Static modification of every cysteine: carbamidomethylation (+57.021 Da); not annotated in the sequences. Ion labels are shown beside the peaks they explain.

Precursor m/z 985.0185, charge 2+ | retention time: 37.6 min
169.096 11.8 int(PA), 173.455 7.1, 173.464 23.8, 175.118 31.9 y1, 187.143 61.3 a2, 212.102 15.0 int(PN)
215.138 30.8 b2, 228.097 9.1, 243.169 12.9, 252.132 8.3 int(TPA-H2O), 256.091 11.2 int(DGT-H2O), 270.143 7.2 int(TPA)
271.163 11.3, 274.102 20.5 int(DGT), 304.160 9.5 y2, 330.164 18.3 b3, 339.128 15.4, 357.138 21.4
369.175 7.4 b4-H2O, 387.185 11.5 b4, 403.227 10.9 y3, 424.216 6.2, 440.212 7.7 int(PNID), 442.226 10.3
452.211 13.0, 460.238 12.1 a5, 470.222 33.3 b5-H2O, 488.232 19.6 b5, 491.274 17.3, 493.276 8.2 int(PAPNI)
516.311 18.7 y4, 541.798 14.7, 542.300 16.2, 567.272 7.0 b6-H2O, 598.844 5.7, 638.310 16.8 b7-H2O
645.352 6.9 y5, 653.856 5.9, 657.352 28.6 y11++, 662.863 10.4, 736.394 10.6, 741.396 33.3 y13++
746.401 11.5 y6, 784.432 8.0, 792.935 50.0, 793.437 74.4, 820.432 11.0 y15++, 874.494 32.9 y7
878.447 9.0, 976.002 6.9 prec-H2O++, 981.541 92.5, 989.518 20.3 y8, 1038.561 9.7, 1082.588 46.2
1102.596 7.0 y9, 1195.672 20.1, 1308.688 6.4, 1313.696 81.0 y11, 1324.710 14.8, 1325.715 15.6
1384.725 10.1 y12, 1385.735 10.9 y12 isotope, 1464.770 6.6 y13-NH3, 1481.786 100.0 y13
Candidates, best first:
1. TLDGTPAPNIDKTELVER (confidence 0.99)
Molecular formula: C84H141N23O31 | Monoisotopic mass: 1968.0164 Da | Mass error: +3.1 ppm | Matched intensity: 57% | Cleavages seen: 15 of 17 | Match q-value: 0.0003 | Measured neutral mass: 1968.022 Da | Residues whose order the peaks leave open: T1-L2, P8-N9

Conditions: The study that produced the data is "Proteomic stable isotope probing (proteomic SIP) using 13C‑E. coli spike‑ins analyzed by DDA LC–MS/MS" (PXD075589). Recorded for this sample: organism: mouse gut microbiome with Escherichia coli spike-in; material: feces peptides spiked with E. coli peptides; treatment: 13C-labeled E. coli peptide spike-in; dose: 50 atom% 13C. Digestion: trypsin. Fragmentation by HCD; spectra measured on Orbitrap Fusion.